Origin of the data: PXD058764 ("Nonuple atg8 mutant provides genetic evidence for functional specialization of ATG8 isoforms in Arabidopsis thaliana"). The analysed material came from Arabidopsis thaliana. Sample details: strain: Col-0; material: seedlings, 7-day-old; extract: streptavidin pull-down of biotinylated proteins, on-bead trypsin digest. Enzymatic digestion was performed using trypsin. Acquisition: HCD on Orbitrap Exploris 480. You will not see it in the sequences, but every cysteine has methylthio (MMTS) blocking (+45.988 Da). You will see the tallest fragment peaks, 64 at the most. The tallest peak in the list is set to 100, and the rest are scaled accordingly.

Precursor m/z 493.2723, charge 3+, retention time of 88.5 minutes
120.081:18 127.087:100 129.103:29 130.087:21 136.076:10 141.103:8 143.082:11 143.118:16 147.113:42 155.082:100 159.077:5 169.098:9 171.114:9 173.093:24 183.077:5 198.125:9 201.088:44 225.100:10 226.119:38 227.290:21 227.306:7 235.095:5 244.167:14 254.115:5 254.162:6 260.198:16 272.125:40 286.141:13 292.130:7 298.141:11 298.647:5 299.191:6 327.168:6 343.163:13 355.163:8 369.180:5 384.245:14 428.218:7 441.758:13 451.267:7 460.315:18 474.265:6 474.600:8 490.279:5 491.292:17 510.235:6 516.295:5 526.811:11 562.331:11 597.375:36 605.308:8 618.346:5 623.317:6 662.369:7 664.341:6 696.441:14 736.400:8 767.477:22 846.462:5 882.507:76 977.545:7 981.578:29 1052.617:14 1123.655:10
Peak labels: a2 = 127.087, b2 = 155.082, y8 = 882.507, internal-AE = 201.088, y1 = 147.113, internal-AEA = 272.125, b3 = 226.119, y5 = 597.375, y9 = 981.578, y1-H2O = 129.103, internal-AE-CO = 173.093, y7 = 767.477, y1-NH3 = 130.087, y4 = 460.315, y9++ = 491.292, y2 = 260.198, internal-AV-CO = 143.118, y10 = 1052.617, y7++ = 384.245, y6 = 696.441, internal-AVD = 286.141, internal-AEAA = 343.163, y8++ = 441.758, internal-AA = 143.082, y10++ = 526.811, y11++ = 562.331, internal-PAE = 298.141, y11 = 1123.655, internal-HS = 225.100, a3 = 198.125, internal-AV = 171.114, internal-PA = 169.098, b4 = 355.163, y14+++ iso1 = 474.600, internal-PA-CO = 141.103, internal-HSIL = 451.267, y13++ = 662.369, a4 = 327.168, y14+++ = 474.265, y5++ = 299.191, internal-AE-H2O = 183.077, internal-AEA-H2O = 254.115, internal-PAEA = 369.180
Shortlist:
  GPAEAAVDAVHSILK | almost certain, 99%
Mods: none | Precursor error: +1.0 ppm | Intensity explained: 84% | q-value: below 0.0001